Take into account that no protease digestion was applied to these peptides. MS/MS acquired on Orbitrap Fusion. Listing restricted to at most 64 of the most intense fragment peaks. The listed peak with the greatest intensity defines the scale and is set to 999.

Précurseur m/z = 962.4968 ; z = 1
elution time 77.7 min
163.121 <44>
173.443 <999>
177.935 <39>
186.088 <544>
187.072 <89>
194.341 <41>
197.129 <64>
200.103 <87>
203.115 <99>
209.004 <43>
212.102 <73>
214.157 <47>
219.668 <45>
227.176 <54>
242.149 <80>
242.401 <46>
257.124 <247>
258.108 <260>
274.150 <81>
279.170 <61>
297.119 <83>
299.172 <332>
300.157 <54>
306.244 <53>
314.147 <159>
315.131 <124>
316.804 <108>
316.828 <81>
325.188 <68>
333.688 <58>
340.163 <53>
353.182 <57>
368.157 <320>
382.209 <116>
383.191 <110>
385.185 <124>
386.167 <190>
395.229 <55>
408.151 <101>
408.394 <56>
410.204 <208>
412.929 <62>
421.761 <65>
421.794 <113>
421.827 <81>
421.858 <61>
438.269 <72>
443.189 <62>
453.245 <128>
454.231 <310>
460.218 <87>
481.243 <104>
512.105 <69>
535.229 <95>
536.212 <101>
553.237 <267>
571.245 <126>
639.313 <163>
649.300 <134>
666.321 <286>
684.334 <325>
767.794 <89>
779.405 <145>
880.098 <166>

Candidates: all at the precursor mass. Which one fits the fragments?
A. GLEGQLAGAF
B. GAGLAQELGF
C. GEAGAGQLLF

C

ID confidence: secure
Ions assigned: 186.088 -> GAG internal, 187.072 -> b2, 200.103 -> AGA internal, 257.124 -> AGQ internal, 258.108 -> b3, 279.170 -> y2, 299.172 -> GQL internal, 314.147 -> GAGQ internal, 315.131 -> b4, 368.157 -> b5-H2O, 386.167 -> b5, 443.189 -> b6, 553.237 -> b7-H2O, 571.245 -> b7, 666.321 -> b8-H2O, 684.334 -> b8, 779.405 -> b9-H2O